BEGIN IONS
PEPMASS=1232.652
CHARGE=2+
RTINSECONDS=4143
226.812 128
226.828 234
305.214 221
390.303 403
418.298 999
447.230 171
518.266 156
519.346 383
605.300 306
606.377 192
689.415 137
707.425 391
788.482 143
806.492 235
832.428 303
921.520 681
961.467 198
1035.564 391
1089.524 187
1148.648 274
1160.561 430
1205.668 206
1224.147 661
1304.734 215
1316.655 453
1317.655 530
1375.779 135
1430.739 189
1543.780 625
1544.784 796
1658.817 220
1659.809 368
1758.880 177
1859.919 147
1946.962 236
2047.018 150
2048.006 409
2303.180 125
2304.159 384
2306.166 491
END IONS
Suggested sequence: [+304.2071]-LTSTVDNLGVAQENLSAANSR
Match probability: 0.99
Mods: a TMTpro tag on the N-terminus | Chemical formula: C96[13C]7H175N29[15N]2O38 | Monoisotopic mass: 2463.2890 Da | Matched intensity: 81% | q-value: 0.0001 | Neutral mass: 2463.289 Da | Residues the ladder does not order: N14-L15, A18-R21
Peaks accounted for: 305.214 -> intact tag, 390.303 -> a1, 418.298 -> b1, 447.230 -> y4, 518.266 -> y5, 519.346 -> b2, 605.300 -> y6, 606.377 -> b3, 689.415 -> b4-H2O, 707.425 -> b4, 788.482 -> b5-H2O, 806.492 -> b5, 832.428 -> y8, 921.520 -> b6, 961.467 -> y9, 1035.564 -> b7, 1089.524 -> y10, 1148.648 -> b8, 1160.561 -> y11, 1205.668 -> b9, 1224.147 -> precursor-NH3++, 1304.734 -> b10, 1316.655 -> y13, 1317.655 -> y13 isotope, 1375.779 -> b11, 1543.780 -> y15, 1544.784 -> y15 isotope, 1658.817 -> y16, 1659.809 -> y16 isotope, 2047.018 -> y20

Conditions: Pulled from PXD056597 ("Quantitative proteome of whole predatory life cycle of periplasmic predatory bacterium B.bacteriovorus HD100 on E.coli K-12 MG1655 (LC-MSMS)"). Taxonomy: Bdellovibrio bacteriovorus HD100. The enzyme used for digestion was trypsin. The data come from Orbitrap Fusion Lumos.